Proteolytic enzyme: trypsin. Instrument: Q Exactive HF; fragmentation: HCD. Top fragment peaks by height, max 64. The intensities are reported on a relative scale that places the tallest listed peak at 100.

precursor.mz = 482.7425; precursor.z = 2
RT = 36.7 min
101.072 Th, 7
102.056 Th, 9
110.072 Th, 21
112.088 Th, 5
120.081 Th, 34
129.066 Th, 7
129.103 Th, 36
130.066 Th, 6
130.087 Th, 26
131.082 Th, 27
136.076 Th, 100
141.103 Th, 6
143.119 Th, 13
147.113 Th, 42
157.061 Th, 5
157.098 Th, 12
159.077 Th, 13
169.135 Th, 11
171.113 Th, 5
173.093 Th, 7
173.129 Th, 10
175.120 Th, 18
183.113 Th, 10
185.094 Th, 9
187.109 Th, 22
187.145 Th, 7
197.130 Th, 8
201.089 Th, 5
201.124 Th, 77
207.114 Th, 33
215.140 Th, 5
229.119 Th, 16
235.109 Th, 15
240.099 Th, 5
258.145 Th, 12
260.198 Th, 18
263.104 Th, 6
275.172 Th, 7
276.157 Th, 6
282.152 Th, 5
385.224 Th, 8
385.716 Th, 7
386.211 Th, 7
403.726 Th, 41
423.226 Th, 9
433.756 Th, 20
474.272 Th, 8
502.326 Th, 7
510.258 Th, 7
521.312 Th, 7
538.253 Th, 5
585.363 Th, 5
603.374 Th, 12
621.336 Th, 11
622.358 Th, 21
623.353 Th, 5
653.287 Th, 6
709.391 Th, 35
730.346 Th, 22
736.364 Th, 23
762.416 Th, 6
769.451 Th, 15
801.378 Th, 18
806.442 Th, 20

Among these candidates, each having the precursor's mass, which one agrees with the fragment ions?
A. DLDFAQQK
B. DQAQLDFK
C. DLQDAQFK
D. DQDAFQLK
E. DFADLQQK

Answer A: DLDFAQQK.

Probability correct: 0.99
Peaks accounted for: Q immonium at 101.072; F immonium at 120.081; y1-H2O at 129.103; y1-NH3 at 130.087; y1 at 147.113; a2 at 201.124; b2 at 229.119; y2-NH3 at 258.145; y2 at 275.172; y4 at 474.272; y5 at 621.336; y6 at 736.364